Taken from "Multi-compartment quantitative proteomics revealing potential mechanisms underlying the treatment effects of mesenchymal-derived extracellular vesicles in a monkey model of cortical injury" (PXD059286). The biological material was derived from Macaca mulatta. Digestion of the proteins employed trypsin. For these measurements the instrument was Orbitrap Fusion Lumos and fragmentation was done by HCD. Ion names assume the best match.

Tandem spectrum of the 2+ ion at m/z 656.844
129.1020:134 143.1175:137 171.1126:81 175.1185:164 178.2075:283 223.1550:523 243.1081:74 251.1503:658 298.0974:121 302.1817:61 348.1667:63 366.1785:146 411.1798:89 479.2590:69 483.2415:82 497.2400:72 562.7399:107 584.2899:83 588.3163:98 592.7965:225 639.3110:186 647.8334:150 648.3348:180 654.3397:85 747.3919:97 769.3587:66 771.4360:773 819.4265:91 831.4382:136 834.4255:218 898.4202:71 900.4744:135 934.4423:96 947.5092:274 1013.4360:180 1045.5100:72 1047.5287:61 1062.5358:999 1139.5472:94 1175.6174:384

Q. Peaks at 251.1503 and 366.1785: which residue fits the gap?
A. The difference is 115.0282, which corresponds to aspartate (D), residue mass 115.0269.

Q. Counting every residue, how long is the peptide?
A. Residue count: 11.

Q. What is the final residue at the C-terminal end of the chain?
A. It is lysine (K).

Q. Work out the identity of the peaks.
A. 1062.5358 (y9), 251.1503 (b2), 223.1550 (a2), 1175.6174 (y10), 947.5092 (y8), 834.4255 (y7), 648.3348 (precursor-NH3 2+), 647.8334 (precursor-H2O 2+), 366.1785 (b3), 129.1020 (y1-H2O), 588.3163 (y10 2+), 747.3919 (y6), 1045.5100 (y9-NH3), 479.2590 (b4), 348.1667 (b3-H2O)

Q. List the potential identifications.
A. HLDLSGNC[Carbamidomethyl]LRK
Confidence in the match: 99%

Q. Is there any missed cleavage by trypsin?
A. Count: 1. Location: after R10.

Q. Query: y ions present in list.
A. y6, y7, y8, y9 and y10.